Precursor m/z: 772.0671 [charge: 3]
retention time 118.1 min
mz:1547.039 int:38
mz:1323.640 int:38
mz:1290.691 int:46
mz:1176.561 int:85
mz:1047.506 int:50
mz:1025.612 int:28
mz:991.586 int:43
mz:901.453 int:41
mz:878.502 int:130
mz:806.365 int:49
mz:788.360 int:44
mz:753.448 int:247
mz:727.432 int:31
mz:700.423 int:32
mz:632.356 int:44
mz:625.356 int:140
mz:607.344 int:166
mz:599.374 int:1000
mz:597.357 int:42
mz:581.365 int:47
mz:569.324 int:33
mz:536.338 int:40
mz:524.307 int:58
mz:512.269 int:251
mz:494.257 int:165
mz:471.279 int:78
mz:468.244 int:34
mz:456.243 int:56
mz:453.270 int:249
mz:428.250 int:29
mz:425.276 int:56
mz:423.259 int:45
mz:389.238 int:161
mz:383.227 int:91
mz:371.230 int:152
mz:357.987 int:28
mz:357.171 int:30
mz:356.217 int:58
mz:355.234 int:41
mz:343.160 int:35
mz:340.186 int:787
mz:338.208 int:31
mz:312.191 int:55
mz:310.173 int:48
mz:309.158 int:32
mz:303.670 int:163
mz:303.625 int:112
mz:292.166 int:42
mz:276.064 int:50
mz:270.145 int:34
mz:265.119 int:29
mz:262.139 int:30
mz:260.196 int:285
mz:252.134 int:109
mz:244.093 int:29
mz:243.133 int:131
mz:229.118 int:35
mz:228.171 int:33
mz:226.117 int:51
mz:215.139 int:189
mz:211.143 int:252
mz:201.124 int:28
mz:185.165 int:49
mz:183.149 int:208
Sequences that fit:
1. EYLREDLQEFLGGEVLLYK | fairly confident, 90%
PTMs: none
Chemical formula: C107H164N24O33
Calculated monoisotopic mass: 2313.1893 Da
Error: -4.2 ppm
Matched intensity: 12%
Bonds covered: 8 of 18
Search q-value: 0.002
Protein match: Unconventional myosin-XIX (MYO19, Q96H55)
Position in protein: 18-36
Measured neutral mass: 2313.179 Da
Residues the ladder does not order: E1-D6, L7-Q8, G12-V15, Y18-K19
Fragment matches: 310.173 is y2, 423.259 is y3, 536.338 is y4, 878.502 is y8, 991.586 is y9, 806.365 is b6, 1047.506 is b8, 1176.561 is b9, 1323.640 is b10, 292.166 is y2-H2O, 625.356 is y11-H2O 2+, 788.360 is b6-H2O, 901.453 is b7-H2O, 265.119 is a2

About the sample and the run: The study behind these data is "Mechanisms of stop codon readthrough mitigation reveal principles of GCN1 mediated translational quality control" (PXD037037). The study's record names Caenorhabditis elegans and Homo sapiens. The sample was digested using trypsin. Instrument = Q Exactive HF; fragmentation = HCD.